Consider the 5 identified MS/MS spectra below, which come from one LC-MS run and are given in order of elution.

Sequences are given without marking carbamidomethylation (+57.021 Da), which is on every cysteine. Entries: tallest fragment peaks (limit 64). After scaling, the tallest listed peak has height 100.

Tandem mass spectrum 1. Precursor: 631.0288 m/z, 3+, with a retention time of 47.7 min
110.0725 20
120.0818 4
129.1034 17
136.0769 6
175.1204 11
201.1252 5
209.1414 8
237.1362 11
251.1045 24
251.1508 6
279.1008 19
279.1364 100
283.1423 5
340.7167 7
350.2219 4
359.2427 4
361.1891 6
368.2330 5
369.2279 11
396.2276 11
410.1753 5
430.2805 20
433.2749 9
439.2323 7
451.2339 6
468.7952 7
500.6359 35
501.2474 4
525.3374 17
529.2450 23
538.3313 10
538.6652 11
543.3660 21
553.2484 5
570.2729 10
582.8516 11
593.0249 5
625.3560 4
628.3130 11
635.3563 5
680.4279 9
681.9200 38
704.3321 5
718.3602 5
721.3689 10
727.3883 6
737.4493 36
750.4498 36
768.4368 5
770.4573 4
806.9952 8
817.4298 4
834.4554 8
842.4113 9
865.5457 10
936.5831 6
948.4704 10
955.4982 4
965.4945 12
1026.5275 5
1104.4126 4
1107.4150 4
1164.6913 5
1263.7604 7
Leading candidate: DYIHVVDLAKGHIAALR - 99%
Assignments:
110.0725 20 imm(H)
120.0818 4 unknown
129.1034 17 unknown
136.0769 6 imm(Y)
175.1204 11 y1
201.1252 5 unknown
209.1414 8 internal HV-CO
237.1362 11 internal HV
251.1045 24 a2
251.1508 6 internal IH
279.1008 19 b2
279.1364 100 unknown
283.1423 5 unknown
340.7167 7 y6++
350.2219 4 internal IHV
359.2427 4 y3
361.1891 6 unknown
368.2330 5 unknown
369.2279 11 y7++
396.2276 11 unknown
410.1753 5 unknown
430.2805 20 y4
433.2749 9 y8++
439.2323 7 unknown
451.2339 6 internal HVVD
468.7952 7 y9++
500.6359 35 y14+++
501.2474 4 a4
525.3374 17 y10++
529.2450 23 b4
538.3313 10 y15+++
538.6652 11 y15+++ 13C
543.3660 21 y5
553.2484 5 unknown
570.2729 10 unknown
582.8516 11 y11++
593.0249 5 unknown
625.3560 4 parent-NH3+++
628.3130 11 b5
635.3563 5 unknown
680.4279 9 y6
681.9200 38 y13++
704.3321 5 unknown
718.3602 5 unknown
721.3689 10 unknown
727.3883 6 b6
737.4493 36 y7
750.4498 36 y14++
768.4368 5 unknown
770.4573 4 unknown
806.9952 8 y15++
817.4298 4 unknown
834.4554 8 unknown
842.4113 9 b7
865.5457 10 y8
936.5831 6 y9
948.4704 10 unknown
955.4982 4 b8
965.4945 12 unknown
1026.5275 5 b9
1104.4126 4 unknown
1107.4150 4 unknown
1164.6913 5 y11
1263.7604 7 y12

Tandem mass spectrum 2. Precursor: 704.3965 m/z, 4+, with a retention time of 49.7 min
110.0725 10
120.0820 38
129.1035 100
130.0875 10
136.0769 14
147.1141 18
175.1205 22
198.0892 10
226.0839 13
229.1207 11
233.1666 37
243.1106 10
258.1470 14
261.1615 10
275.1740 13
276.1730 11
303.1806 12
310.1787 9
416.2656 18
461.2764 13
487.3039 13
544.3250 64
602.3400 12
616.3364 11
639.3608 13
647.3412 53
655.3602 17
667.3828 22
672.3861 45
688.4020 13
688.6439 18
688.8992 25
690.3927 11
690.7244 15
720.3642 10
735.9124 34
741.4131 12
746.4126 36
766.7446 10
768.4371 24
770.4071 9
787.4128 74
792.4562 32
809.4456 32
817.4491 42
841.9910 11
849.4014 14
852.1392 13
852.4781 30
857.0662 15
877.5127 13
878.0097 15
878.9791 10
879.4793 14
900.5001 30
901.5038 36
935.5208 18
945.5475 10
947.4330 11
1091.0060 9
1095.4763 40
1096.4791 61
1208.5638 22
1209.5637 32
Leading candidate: LFKKYSFM(ox)AVIHFAGLKAVGESVQK - 99%
Assignments:
110.0725 10 imm(H)
120.0820 38 imm(F)
129.1035 100 y1-H2O
130.0875 10 y1-NH3
136.0769 14 imm(Y)
147.1141 18 y1
175.1205 22 unknown
198.0892 10 unknown
226.0839 13 unknown
229.1207 11 unknown
233.1666 37 a2
243.1106 10 unknown
258.1470 14 y2-NH3
261.1615 10 b2
275.1740 13 y2
276.1730 11 unknown
303.1806 12 unknown
310.1787 9 unknown
416.2656 18 unknown
461.2764 13 y4
487.3039 13 unknown
544.3250 64 unknown
602.3400 12 unknown
616.3364 11 b10++
639.3608 13 y23++++
647.3412 53 y6
655.3602 17 unknown
667.3828 22 y13++
672.3861 45 unknown
688.4020 13 parent-CH4SO++++
688.6439 18 unknown
688.8992 25 unknown
690.3927 11 b18+++
690.7244 15 b18+++ 13C
720.3642 10 unknown
735.9124 34 y14++
741.4131 12 b12++
746.4126 36 y7
766.7446 10 y21+++
768.4371 24 unknown
770.4071 9 unknown
787.4128 74 unknown
792.4562 32 y15++
809.4456 32 y22+++
817.4491 42 y8
841.9910 11 y16++
849.4014 14 unknown
852.1392 13 y23+++
852.4781 30 y23+++ 13C
857.0662 15 unknown
877.5127 13 y17++
878.0097 15 y17++ 13C
878.9791 10 b15++
879.4793 14 b15++ 13C
900.5001 30 unknown
901.5038 36 unknown
935.5208 18 b16++
945.5475 10 y9
947.4330 11 unknown
1091.0060 9 unknown
1095.4763 40 unknown
1096.4791 61 unknown
1208.5638 22 unknown
1209.5637 32 unknown

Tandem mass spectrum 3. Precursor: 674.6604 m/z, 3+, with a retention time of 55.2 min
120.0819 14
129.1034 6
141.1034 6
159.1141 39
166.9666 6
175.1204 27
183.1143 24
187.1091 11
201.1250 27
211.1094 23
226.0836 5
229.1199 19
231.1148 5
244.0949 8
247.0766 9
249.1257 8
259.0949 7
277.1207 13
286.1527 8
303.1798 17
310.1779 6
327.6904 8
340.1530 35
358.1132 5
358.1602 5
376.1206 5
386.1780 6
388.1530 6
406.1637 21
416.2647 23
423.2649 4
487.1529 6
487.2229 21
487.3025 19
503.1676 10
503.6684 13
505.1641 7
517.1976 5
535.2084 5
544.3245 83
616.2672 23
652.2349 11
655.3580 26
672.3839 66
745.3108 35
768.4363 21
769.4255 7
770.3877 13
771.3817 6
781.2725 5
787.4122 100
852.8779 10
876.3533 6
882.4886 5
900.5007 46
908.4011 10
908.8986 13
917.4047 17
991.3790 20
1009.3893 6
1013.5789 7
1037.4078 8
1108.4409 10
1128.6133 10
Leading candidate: (ac)-SVEFEEMDILDQGALQR - 99%
Assignments:
120.0819 14 imm(F)
129.1034 6 unknown
141.1034 6 unknown
159.1141 39 unknown
166.9666 6 unknown
175.1204 27 y1
183.1143 24 unknown
187.1091 11 unknown
201.1250 27 a2
211.1094 23 b2-H2O
226.0836 5 unknown
229.1199 19 b2
231.1148 5 unknown
244.0949 8 internal DQ
247.0766 9 internal MD
249.1257 8 internal EF-CO
259.0949 7 internal EE
277.1207 13 internal EF
286.1527 8 y2-NH3
303.1798 17 y2
310.1779 6 unknown
327.6904 8 unknown
340.1530 35 b3-H2O
358.1132 5 unknown
358.1602 5 b3
376.1206 5 internal EMD
386.1780 6 unknown
388.1530 6 internal EFE-H2O
406.1637 21 internal EFE
416.2647 23 y3
423.2649 4 unknown
487.1529 6 unknown
487.2229 21 b4-H2O
487.3025 19 y4
503.1676 10 unknown
503.6684 13 unknown
505.1641 7 internal EEMD
517.1976 5 unknown
535.2084 5 internal EFEE
544.3245 83 y5
616.2672 23 b5-H2O
652.2349 11 unknown
655.3580 26 y6-NH3
672.3839 66 y6
745.3108 35 b6-H2O
768.4363 21 unknown
769.4255 7 unknown
770.3877 13 y7-NH3
771.3817 6 unknown
781.2725 5 unknown
787.4122 100 y7
852.8779 10 unknown
876.3533 6 b7-H2O
882.4886 5 y8-H2O
900.5007 46 y8
908.4011 10 unknown
908.8986 13 unknown
917.4047 17 unknown
991.3790 20 b8-H2O
1009.3893 6 b8
1013.5789 7 y9
1037.4078 8 unknown
1108.4409 10 unknown
1128.6133 10 y10

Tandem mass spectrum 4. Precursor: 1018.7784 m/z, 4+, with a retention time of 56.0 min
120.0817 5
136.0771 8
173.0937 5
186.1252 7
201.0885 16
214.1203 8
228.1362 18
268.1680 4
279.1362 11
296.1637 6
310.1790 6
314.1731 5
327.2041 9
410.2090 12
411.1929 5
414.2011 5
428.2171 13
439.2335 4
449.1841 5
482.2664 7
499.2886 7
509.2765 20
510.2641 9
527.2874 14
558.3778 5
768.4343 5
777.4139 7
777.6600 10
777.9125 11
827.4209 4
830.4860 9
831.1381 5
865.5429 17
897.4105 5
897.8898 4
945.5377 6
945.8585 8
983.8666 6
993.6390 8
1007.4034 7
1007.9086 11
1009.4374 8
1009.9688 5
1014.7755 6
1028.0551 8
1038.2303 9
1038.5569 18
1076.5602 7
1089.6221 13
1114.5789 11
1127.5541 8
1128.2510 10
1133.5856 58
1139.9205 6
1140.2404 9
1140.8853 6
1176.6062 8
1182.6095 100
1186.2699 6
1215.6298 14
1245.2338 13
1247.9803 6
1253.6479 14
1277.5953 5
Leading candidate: EALNVFGNDYDTEDGTGVRDYIHVVDLAKGHIAALRK - 90%
Assignments:
120.0817 5 imm(F)
136.0771 8 imm(Y)
173.0937 5 a2
186.1252 7 internal KG
201.0885 16 b2
214.1203 8 internal NV
228.1362 18 internal LN
268.1680 4 unknown
279.1362 11 unknown
296.1637 6 b3-H2O
310.1790 6 unknown
314.1731 5 b3
327.2041 9 internal LNV
410.2090 12 b4-H2O
411.1929 5 b4-NH3
414.2011 5 unknown
428.2171 13 b4
439.2335 4 unknown
449.1841 5 unknown
482.2664 7 unknown
499.2886 7 a5
509.2765 20 b5-H2O
510.2641 9 b5-NH3
527.2874 14 b5
558.3778 5 y5
768.4343 5 unknown
777.4139 7 unknown
777.6600 10 unknown
777.9125 11 unknown
827.4209 4 b8-H2O
830.4860 9 y23+++
831.1381 5 unknown
865.5429 17 y8
897.4105 5 unknown
897.8898 4 unknown
945.5377 6 unknown
945.8585 8 unknown
983.8666 6 y27+++
993.6390 8 y9
1007.4034 7 unknown
1007.9086 11 unknown
1009.4374 8 unknown
1009.9688 5 unknown
1014.7755 6 unknown
1028.0551 8 unknown
1038.2303 9 y28+++
1038.5569 18 y28+++ 13C
1076.5602 7 y29+++
1089.6221 13 unknown
1114.5789 11 y30+++
1127.5541 8 unknown
1128.2510 10 unknown
1133.5856 58 y31+++
1139.9205 6 unknown
1140.2404 9 unknown
1140.8853 6 unknown
1176.6062 8 unknown
1182.6095 100 y32+++
1186.2699 6 unknown
1215.6298 14 y33+++
1245.2338 13 y23++
1247.9803 6 unknown
1253.6479 14 y34+++
1277.5953 5 unknown

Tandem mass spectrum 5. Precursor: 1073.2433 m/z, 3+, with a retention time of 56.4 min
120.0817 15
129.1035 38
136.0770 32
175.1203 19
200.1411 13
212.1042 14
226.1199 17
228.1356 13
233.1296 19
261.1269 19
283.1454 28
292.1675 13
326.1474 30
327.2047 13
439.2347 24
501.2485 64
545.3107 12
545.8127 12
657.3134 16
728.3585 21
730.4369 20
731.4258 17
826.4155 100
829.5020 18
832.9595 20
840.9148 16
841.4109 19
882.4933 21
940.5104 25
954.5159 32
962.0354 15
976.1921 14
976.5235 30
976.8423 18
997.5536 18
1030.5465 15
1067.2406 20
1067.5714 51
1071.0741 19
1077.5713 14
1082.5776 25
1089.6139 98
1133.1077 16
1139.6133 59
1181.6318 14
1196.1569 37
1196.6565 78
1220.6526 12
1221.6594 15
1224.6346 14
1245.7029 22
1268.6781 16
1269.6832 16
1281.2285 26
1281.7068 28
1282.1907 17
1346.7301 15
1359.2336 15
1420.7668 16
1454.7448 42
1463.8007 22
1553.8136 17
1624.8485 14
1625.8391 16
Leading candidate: KYSFMAVIHFAGLKAVGESVQKPLDYYR - 99%
Assignments:
120.0817 15 imm(F)
129.1035 38 unknown
136.0770 32 imm(Y)
175.1203 19 y1
200.1411 13 internal KA
212.1042 14 unknown
226.1199 17 unknown
228.1356 13 internal VQ
233.1296 19 unknown
261.1269 19 unknown
283.1454 28 unknown
292.1675 13 b2
326.1474 30 unknown
327.2047 13 unknown
439.2347 24 unknown
501.2485 64 y3
545.3107 12 unknown
545.8127 12 unknown
657.3134 16 b5
728.3585 21 b6
730.4369 20 unknown
731.4258 17 unknown
826.4155 100 y6
829.5020 18 unknown
832.9595 20 b15++
840.9148 16 unknown
841.4109 19 unknown
882.4933 21 b16++
940.5104 25 b8
954.5159 32 y7
962.0354 15 y17++
976.1921 14 y26+++
976.5235 30 y26+++ 13C
976.8423 18 unknown
997.5536 18 y18++
1030.5465 15 y27+++
1067.2406 20 parent-H2O+++
1067.5714 51 parent-NH3+++
1071.0741 19 y19++
1077.5713 14 b9
1082.5776 25 y8
1089.6139 98 unknown
1133.1077 16 unknown
1139.6133 59 y20++
1181.6318 14 y9
1196.1569 37 y21++
1196.6565 78 b22++
1220.6526 12 unknown
1221.6594 15 unknown
1224.6346 14 b10
1245.7029 22 y22++
1268.6781 16 y10
1269.6832 16 y10 13C
1281.2285 26 y23++
1281.7068 28 unknown
1282.1907 17 unknown
1346.7301 15 y24++
1359.2336 15 b25++
1420.7668 16 unknown
1454.7448 42 y12
1463.8007 22 y26++
1553.8136 17 y13
1624.8485 14 y14
1625.8391 16 y14 13C

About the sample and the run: Sample species: Homo sapiens. Protein digestion was performed with trypsin. The spectra were recorded with HCD fragmentation.